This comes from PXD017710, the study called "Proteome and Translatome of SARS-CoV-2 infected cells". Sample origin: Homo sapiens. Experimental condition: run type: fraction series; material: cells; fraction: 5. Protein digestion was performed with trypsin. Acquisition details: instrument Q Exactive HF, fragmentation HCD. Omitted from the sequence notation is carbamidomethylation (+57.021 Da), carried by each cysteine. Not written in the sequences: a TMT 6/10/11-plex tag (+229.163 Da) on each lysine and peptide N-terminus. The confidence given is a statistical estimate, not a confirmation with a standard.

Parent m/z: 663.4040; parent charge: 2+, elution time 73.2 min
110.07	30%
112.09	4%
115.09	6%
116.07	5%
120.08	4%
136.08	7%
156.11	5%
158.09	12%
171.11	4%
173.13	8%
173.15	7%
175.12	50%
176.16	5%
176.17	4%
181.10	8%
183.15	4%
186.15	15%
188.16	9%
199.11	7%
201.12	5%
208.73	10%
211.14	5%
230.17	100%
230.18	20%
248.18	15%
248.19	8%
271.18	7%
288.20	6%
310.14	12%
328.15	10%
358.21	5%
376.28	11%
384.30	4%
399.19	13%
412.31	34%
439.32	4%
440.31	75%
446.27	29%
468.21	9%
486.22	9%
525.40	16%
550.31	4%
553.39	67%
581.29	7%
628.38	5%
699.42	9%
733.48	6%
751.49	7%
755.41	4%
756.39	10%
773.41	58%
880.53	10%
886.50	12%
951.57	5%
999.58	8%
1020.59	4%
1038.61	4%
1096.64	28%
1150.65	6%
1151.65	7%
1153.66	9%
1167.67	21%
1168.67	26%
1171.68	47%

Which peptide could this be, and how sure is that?
PLIPTEASIR
Reliability: 0.99

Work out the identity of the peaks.
immonium R-NH3 (112.09), y1-NH3 (158.09), internal PT-CO (171.11), internal SI-CO (173.13), y1 (175.12), internal PT-H2O (181.10), internal IP-CO (183.15), internal PT (199.11), internal SI (201.12), internal IP (211.14), whole tag (230.17), y2-NH3 (271.18), y2 (288.20), internal PTE-H2O (310.14), internal PTE (328.15), y3-NH3 (358.21), internal PTEA (399.19), a2 (412.31), b2 (440.31), y4 (446.27), internal PTEAS (486.22), a3 (525.40), b3 (553.39), b5-H2O (733.48), b5 (751.49), y7-H2O (755.41), y7-NH3 (756.39), y7 (773.41), b6 (880.53), y8 (886.50), b7 (951.57), y9 (999.58), b8-H2O (1020.59), b8 (1038.61)